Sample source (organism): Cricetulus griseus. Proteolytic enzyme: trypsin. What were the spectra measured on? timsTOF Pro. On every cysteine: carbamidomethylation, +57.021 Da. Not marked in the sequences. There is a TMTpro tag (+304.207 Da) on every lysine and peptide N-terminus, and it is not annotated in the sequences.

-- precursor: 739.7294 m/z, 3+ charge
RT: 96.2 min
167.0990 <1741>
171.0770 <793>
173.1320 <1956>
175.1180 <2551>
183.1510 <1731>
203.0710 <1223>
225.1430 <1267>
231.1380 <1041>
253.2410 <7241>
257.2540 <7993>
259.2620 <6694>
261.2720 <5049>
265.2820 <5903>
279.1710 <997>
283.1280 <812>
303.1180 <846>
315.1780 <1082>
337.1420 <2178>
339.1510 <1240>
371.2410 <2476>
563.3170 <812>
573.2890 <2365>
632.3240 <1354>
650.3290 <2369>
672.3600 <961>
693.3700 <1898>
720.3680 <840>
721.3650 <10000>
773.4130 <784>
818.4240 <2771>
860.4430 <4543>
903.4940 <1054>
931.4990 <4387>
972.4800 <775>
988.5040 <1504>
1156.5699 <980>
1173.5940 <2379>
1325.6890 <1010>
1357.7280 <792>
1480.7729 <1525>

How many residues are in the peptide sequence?
18 residues in total.

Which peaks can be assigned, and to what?
175.1180 (y1), 371.2410 (y3), 573.2890 (y5), 672.3600 (y6), 773.4130 (y7), 860.4430 (y8), 988.5040 (y9), 1173.5940 (y11), 650.3290 (b3), 721.3650 (b4), 818.4240 (b5), 931.4990 (b6), 1357.7280 (b10), 1156.5699 (y11-NH3), 632.3240 (b3-H2O), 693.3700 (a4)

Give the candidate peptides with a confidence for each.
EESAPLIGQQSTVSDVPR (99%)

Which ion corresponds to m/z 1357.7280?
The ion b10 gives the peak at m/z 1357.7280; it corresponds to the first 10 residues (EESAPLIGQQ), charge 1+.